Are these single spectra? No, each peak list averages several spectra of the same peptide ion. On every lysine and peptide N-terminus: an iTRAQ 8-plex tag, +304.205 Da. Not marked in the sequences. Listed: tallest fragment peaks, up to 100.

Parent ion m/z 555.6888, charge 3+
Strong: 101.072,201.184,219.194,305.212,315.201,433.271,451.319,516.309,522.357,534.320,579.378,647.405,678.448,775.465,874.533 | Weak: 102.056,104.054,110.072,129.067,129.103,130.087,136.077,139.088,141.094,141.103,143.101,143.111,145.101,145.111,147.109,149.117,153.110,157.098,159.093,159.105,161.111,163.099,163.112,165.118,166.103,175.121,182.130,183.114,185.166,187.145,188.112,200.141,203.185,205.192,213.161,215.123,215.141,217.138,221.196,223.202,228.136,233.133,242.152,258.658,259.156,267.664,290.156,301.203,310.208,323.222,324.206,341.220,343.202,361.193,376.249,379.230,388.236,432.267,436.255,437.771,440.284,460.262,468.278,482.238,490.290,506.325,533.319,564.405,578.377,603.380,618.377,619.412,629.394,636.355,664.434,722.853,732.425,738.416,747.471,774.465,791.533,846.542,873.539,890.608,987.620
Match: QTIQVIVGAK
Probability: 0.99
Theoretical neutral mass: 1664.0446 Da; Cleavages seen: 9 of 9; Source protein: PTS system N-acetylglucosamine-specific EIICBA component (nagE, P09323); Position in protein: 445-454; Species: Escherichia coli; Order not fixed by the main ion series: none
Ions assigned: 451.319 y1; 522.357 y2; 579.378 y3; 678.448 y4; 791.533 y5; 890.608 y6; 433.271 b1; 534.320 b2; 647.405 b3; 775.465 b4; 874.533 b5; 987.620 b6; 516.309 b2-H2O; 629.394 b3-H2O; 506.325 a2; 619.412 a3; 747.471 a4; 846.542 a5; 129.067 internal-GA; 129.103 internal-VG-CO; 157.098 internal-VG; 185.166 internal-VI-CO; 187.145 internal-TI-CO; 200.141 internal-QV-CO; 213.161 internal-VI; 215.141 internal-TI; 228.136 internal-QV; 242.152 internal-IQ; 341.220 internal-IQV; 343.202 internal-TIQ; 440.284 internal-QVIV; 101.072 imm Q; 305.212 intact tag

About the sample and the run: The sample was sourced from Escherichia coli. Ion dissociation was performed by HCD.